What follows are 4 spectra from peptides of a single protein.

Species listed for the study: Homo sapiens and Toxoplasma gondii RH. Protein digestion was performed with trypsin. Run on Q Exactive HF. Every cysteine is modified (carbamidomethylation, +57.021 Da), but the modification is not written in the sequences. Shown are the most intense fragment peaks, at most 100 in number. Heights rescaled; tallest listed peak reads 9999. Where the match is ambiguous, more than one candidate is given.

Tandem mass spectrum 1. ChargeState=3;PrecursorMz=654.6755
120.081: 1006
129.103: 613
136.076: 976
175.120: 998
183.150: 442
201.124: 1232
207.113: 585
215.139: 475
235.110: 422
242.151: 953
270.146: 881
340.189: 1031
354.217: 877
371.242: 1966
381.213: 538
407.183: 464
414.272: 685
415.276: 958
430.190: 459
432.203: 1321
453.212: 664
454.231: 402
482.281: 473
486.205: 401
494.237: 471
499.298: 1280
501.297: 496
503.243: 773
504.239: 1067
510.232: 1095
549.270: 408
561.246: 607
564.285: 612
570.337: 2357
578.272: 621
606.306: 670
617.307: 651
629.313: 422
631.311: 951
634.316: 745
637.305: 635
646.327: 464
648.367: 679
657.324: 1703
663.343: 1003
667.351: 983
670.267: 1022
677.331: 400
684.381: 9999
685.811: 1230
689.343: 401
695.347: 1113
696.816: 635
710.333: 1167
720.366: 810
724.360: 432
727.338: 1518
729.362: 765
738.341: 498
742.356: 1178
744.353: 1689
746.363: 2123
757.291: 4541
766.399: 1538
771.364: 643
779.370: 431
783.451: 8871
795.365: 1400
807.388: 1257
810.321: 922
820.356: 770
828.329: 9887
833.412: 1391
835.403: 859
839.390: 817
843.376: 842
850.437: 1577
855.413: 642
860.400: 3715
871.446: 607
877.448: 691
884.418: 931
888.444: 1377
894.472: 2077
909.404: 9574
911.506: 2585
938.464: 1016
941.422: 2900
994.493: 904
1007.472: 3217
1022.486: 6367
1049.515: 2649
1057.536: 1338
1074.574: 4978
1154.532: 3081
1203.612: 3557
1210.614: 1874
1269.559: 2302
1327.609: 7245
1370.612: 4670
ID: SSLFNPLEYQVNAQPVR
Confidence in the match: 99%
Other contenders: none in contention
Assigned peaks: 175.120 = y1+ | 371.242 = y3+ | 499.298 = y4+ | 570.337 = y5+ | 684.381 = y6+ | 783.451 = y7+ | 911.506 = y8+ | 1074.574 = y9+ | 1203.612 = y10+ | 894.472 = y15++ | 549.270 = b5+ | 646.327 = b6+ | 888.444 = b8+ | 354.217 = y3-NH3+ | 482.281 = y4-NH3+ | 667.351 = y6-NH3+ | 1057.536 = y9-NH3+ | 270.146 = b3-H2O+ | 340.189 = int. PLE | 454.231 = int. NPLE | 631.311 = int. PLEYQ | 120.081 = imm. F | 136.076 = imm. Y

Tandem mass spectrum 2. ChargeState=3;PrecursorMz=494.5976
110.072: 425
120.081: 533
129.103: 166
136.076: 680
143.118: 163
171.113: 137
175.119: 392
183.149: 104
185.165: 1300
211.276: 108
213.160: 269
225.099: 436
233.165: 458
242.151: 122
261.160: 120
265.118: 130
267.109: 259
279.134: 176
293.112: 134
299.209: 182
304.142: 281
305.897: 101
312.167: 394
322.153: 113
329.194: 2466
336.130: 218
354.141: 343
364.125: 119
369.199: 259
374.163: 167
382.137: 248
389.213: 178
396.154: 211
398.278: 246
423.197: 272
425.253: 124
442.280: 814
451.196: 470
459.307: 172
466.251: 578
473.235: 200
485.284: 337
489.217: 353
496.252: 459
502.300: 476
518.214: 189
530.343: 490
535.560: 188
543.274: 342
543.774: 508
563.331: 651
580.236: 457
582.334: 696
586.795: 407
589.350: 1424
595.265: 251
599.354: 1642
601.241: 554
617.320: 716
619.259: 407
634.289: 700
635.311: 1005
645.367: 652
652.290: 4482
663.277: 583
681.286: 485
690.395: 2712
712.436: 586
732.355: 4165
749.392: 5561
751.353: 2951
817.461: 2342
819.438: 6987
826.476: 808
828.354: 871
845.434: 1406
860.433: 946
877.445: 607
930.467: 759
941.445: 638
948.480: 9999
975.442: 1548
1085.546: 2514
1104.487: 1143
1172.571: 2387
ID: LVPSHEETFLPGR
Confidence in the match: 99%
Other contenders: none in contention
Assigned peaks: 175.119 = y1+ | 329.194 = y3+ | 442.280 = y4+ | 589.350 = y5+ | 690.395 = y6+ | 819.438 = y7+ | 948.480 = y8+ | 1085.546 = y9+ | 543.274 = y9++ | 1172.571 = y10+ | 586.795 = y10++ | 635.311 = y11++ | 213.160 = b2+ | 312.167 = y3-NH3+ | 425.253 = y4-NH3+ | 930.467 = y8-H2O+ | 185.165 = a2+ | 225.099 = int. SH | 233.165 = int. FL-CO | 261.160 = int. FL | 267.109 = int. HE | 304.142 = int. PSH-H2O | 322.153 = int. PSH | 336.130 = int. SHE-H2O | 354.141 = int. SHE | 396.154 = int. HEE | 451.196 = int. PSHE | 580.236 = int. PSHEE | 681.286 = int. PSHEET | 110.072 = imm. H | 120.081 = imm. F

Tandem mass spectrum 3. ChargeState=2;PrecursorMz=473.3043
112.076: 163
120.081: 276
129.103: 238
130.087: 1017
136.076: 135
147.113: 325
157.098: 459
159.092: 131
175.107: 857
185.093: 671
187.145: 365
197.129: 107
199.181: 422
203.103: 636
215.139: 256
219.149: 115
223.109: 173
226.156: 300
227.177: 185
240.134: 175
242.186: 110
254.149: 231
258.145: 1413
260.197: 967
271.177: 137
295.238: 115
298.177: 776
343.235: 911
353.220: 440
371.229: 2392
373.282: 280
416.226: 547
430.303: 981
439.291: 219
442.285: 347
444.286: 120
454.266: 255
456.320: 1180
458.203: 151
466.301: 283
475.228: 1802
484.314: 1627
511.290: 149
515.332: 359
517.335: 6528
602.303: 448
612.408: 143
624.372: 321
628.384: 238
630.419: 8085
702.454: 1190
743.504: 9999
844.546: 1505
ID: TTLISGLLK
Confidence in the match: 99%
Other contenders: none in contention
Assigned peaks: 147.113 = y1+ | 260.197 = y2+ | 373.282 = y3+ | 430.303 = y4+ | 517.335 = y5+ | 630.419 = y6+ | 743.504 = y7+ | 844.546 = y8+ | 203.103 = b2+ | 129.103 = y1-H2O+ | 130.087 = y1-NH3+ | 242.186 = y2-H2O+ | 612.408 = y6-H2O+ | 185.093 = b2-H2O+ | 298.177 = b3-H2O+ | 175.107 = a2+ | 187.145 = int. TL-CO | 197.129 = int. TL-H2O | 199.181 = int. LI-CO | 215.139 = int. TL | 227.177 = int. LI | 240.134 = int. ISG-H2O | 258.145 = int. ISG | 371.229 = int. LISG

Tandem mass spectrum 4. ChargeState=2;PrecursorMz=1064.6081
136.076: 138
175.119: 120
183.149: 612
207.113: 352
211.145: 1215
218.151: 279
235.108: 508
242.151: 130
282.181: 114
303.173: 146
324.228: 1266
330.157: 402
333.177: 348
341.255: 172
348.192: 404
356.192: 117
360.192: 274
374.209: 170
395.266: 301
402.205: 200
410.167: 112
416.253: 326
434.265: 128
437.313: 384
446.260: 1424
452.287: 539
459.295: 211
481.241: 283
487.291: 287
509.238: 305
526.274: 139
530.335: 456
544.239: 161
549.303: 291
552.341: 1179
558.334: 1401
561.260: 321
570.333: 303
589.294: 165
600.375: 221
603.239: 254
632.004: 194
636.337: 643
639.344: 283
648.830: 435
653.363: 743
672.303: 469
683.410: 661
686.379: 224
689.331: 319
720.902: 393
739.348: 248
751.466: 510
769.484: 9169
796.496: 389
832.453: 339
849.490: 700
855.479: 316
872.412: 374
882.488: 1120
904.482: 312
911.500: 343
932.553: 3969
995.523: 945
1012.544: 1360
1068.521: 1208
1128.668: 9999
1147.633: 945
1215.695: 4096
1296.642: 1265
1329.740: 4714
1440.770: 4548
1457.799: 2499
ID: AYLPLIQNSPVYPLILDAK
Confidence in the match: 99%
Other contenders: none in contention
Assigned peaks: 218.151 = y2+ | 333.177 = y3+ | 446.260 = y4+ | 769.484 = y7+ | 932.553 = y8+ | 1128.668 = y10+ | 1215.695 = y11+ | 1329.740 = y12+ | 1457.799 = y13+ | 235.108 = b2+ | 348.192 = b3+ | 558.334 = b5+ | 751.466 = y7-H2O+ | 1440.770 = y13-NH3+ | 207.113 = a2+ | 530.335 = a5+ | 183.149 = int. LP-CO | 211.145 = int. LP | 242.151 = int. IQ | 324.228 = int. LPL | 356.192 = int. IQN | 360.192 = int. PVY | 374.209 = int. YLP | 437.313 = int. LPLI | 452.287 = int. PLIQ | 487.291 = int. YLPL | 552.341 = int. PLILD | 570.333 = int. PVYPL | 653.363 = int. PLIQNS | 683.410 = int. PVYPLI | 136.076 = imm. Y

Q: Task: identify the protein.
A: phenylalanine--tRNA ligase (BN1205_050870, A0A125YXZ8, Toxoplasma gondii).

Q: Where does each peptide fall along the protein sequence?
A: AYLPLIQNSPVYPLILDAK (197-215), SSLFNPLEYQVNAQPVR (448-464), TTLISGLLK (478-486), LVPSHEETFLPGR (600-612).

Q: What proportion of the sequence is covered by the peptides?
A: Sequence coverage is 9% (58 of 675 residues).